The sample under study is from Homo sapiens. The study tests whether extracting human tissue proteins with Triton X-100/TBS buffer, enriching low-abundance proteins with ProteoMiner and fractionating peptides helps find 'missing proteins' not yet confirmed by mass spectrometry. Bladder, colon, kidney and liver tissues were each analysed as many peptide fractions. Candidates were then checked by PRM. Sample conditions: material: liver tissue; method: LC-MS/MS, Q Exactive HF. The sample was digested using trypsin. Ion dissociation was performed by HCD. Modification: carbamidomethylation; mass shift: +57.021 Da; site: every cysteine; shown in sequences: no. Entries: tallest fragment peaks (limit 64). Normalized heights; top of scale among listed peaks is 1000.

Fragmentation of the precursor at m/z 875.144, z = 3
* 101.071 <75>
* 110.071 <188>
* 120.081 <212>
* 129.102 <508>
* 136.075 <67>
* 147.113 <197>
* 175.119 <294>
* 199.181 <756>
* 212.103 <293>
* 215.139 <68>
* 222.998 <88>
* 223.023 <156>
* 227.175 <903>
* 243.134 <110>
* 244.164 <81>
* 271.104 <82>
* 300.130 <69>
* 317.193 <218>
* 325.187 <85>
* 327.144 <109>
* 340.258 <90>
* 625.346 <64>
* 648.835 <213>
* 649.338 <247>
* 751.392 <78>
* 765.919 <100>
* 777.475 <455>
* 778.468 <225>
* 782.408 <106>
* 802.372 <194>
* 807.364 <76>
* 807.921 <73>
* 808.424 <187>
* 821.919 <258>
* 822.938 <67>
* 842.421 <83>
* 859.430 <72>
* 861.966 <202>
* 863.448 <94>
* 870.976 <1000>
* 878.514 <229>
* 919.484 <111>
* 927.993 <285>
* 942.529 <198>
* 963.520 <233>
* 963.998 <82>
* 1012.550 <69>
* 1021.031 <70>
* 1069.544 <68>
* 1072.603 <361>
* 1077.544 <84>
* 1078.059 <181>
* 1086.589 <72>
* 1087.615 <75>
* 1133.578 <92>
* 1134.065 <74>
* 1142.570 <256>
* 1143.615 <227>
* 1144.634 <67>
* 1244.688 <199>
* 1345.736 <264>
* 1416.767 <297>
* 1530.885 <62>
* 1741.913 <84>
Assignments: 175.119 y1 +R; 317.193 y3 +AA; 777.475 y7; 878.514 y8 +T; 1072.603 y10 +GH; 1244.688 y12 +TA; 1345.736 y13 +T; 1416.767 y14 +A; 870.976 y17^2 +PNL; 927.993 y18^2 +N; 963.520 y19^2 +A; 1021.031 y20^2 +N(+0.98); 1078.059 y21^2 +N; 1142.570 y22^2 +E; 227.175 b2 +LL; 340.258 b3 +L; 861.966 y17-H2O^2; 919.484 y18-NH3^2; 1069.544 y21-NH3^2; 1133.578 y22-H2O^2; 1134.065 y22-NH3^2; 751.392 b7-H2O; 199.181 a2; 212.103 int. NP; 215.139 int. LE-CO; 243.134 int. LE; 325.187 int. PNL; 110.071 H immonium
Proposed peptide: LLLENN(+0.98)ANPNLATTAGHTPLHIAAR
Match confidence: 0.55
Competing matches: LLLENNANPNLATTAGHTPLHIAAR selected as M+1, probability 0.30
A deamidated peptide is hard to tell from a heavier isotope of the unmodified one.
Protein's organism: Homo sapiens; Neutral mass: 2622.410 Da